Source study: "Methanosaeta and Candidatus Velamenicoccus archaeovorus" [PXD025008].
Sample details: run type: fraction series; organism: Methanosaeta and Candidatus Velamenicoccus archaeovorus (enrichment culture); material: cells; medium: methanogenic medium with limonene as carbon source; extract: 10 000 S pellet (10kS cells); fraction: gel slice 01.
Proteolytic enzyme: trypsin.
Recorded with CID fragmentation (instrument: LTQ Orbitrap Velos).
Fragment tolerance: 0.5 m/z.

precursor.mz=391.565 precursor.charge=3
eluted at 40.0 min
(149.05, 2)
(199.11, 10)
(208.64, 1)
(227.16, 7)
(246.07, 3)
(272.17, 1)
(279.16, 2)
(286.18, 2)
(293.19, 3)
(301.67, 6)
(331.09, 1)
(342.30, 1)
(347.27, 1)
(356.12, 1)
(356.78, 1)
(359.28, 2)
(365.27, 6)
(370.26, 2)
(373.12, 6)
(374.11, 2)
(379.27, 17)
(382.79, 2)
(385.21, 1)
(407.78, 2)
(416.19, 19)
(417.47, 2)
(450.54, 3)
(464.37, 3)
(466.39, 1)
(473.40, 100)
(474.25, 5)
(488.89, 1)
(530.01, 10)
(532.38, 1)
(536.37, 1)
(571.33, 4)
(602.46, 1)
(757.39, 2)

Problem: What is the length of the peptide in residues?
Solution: 10 residues in total.

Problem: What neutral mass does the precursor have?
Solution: Take the m/z, subtract 1.00728, multiply what remains by 3, and you get 1171.673 Da.

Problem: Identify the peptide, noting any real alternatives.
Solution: LKSELWGIAR
Confidence: very high
Lower-ranked matches: none in contention

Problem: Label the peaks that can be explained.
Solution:
* 416.19 = y(4)
* 379.27 = b(6)++
* 530.01 = y(9)++
* 301.67 = y(5)++
* 571.33 = b(5)
* 464.37 = b(8)++
* 246.07 = y(2)
* 757.39 = b(6)

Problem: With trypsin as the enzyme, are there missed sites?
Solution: Yes, 1; the enzyme did not cut after K2.

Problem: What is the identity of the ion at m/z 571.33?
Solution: The peak at m/z 571.33 is b(5): the first 5 residues (LKSEL), charge 1+.